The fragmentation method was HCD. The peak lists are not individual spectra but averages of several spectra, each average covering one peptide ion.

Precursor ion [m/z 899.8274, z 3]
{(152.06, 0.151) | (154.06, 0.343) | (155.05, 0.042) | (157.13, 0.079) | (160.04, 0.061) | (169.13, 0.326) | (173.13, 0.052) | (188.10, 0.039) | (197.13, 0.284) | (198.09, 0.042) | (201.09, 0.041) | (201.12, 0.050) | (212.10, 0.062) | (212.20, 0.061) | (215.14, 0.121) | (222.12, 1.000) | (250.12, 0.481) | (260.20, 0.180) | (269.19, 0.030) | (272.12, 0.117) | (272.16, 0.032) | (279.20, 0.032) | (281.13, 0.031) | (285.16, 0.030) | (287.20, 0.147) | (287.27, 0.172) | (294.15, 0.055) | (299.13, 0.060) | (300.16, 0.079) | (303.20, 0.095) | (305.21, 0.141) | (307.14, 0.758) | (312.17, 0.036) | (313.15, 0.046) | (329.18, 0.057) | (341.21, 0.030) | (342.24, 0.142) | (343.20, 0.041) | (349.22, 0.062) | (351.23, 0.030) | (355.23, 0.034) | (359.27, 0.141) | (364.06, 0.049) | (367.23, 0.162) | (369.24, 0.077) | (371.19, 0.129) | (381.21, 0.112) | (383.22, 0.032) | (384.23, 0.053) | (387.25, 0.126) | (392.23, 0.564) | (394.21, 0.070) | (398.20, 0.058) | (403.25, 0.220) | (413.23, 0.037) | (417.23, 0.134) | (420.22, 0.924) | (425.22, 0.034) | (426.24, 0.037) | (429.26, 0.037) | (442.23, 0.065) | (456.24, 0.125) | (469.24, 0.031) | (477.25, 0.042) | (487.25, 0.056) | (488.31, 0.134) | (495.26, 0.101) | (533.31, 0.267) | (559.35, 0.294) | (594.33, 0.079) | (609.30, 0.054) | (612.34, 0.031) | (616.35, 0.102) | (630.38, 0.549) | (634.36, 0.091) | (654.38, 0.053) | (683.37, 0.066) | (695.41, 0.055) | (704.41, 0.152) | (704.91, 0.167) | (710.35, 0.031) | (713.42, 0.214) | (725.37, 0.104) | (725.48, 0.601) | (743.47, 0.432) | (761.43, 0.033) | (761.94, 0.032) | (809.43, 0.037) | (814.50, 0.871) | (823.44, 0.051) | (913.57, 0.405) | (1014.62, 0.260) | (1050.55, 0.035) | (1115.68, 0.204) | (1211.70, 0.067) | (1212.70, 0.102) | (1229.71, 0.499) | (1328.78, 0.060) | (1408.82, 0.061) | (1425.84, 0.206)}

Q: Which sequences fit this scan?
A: TCPKAC[+57.0215]IGIITNPVNTTVAIAAEVLK
How sure: very strong
Not ruled out: nothing close

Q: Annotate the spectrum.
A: y8 = 814.50, y6 = 630.38, y12 = 1229.71, y7 = 743.47, y9 = 913.57, y5 = 559.35, y10 = 1014.62, y14++ = 713.42, y14 = 1425.84, y11 = 1115.68, y2 = 260.20, y14-NH3++ = 704.91, y14-H2O++ = 704.41, y3-NH3 = 342.24, y3 = 359.27, y4 = 488.31, internal-AAEV = 371.19, internal-AAE = 272.12, y12-NH3 = 1212.70, internal-AEV = 300.16, y12-H2O = 1211.70, y14-NH3 = 1408.82, y13 = 1328.78, internal-ITN = 329.18, internal-TNP = 313.15, internal-ITNP = 426.24, internal-VAIA = 355.23, internal-NPVN = 425.22, y15-H2O++ = 761.43, y15-H2O++ isotope = 761.94, internal-TVA = 272.16, internal-PVNTTV = 612.34

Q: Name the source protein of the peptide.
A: Malate dehydrogenase (mdh, P61889), residues 108 to 133.

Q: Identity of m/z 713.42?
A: The signal at m/z 713.42 corresponds to y14++, namely the last 14 residues (PVNTTVAIAAEVLK), charge 2+.